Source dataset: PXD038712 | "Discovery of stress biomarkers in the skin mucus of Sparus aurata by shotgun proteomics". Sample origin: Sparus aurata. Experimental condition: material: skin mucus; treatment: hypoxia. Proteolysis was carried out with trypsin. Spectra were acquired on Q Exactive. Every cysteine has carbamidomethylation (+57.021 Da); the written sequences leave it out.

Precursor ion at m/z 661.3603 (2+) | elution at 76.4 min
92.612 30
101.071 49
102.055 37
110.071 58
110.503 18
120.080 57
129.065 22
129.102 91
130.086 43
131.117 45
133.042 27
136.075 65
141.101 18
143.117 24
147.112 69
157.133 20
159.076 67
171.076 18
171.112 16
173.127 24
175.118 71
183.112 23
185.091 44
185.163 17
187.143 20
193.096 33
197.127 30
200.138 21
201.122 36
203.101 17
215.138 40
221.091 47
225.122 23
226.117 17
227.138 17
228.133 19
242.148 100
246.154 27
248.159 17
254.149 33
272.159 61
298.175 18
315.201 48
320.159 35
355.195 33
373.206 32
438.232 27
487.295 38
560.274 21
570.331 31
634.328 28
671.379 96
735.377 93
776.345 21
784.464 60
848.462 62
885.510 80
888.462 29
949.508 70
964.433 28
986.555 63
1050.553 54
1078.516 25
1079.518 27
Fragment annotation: [(175.12, "y1"), (246.15, "y2"), (487.30, "y4"), (634.33, "y5"), (735.38, "y6"), (848.46, "y7"), (949.51, "y8"), (1050.55, "y9"), (159.08, "b2"), (272.16, "b3"), (373.21, "b4"), (570.33, "y5-64"), (671.38, "y6-64"), (784.46, "y7-64"), (885.51, "y8-64"), (986.56, "y9-64"), (254.15, "b3-18"), (355.20, "b4-18"), (101.07, "imm(Q)")]
Sequence: TGLTTLTM[+15.9949]IQAR [almost certain, 99%]
Calculated monoisotopic mass: 1320.7071 Da | Matched intensity: 41% | Bonds covered: 9 of 11